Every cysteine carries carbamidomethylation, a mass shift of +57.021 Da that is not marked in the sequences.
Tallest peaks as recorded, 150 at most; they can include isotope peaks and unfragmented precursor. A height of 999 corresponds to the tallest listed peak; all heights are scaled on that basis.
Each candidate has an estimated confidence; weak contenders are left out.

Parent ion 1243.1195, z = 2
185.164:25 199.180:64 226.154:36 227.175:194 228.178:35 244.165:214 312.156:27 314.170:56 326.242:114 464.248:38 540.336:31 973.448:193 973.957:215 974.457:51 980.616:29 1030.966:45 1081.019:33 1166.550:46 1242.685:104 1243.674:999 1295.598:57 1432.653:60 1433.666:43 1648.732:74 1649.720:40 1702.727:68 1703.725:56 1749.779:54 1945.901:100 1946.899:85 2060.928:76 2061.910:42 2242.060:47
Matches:
* ILVVDPVTSEHELTCQAEGYPK - 99%
Theoretical neutral mass: 2484.2206 Da; Error: +1.5 ppm; Source protein: Programmed cell death 1 ligand 1 (CD274, Q9NZQ7); Protein positions: 141-162; Taxon: Homo sapiens; Precursor neutral mass: 2484.224 Da
Explained peaks:
199.18: a2
226.15: y2-H2O
227.18: b2
228.18: b2 isotope
244.17: y2
312.16: int VDP
314.17: int VVD
326.24: b3
464.25: y4
540.34: b5
973.45: y17++
973.96: y17++ isotope
974.46: y17++ 2nd isotope
1030.97: y18++
1166.55: y10
1295.60: y11
1432.65: y12
1433.67: y12 isotope
1648.73: y14
1749.78: y15
1945.90: y17
1946.90: y17 isotope
2060.93: y18
2242.06: b20

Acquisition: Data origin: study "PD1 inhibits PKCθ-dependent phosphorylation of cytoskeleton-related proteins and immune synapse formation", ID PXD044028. Organism: Homo sapiens. Sample details: material: primary CD4 T cells; extract: anti-PKCθ immunoprecipitation. The proteins were cleaved with trypsin.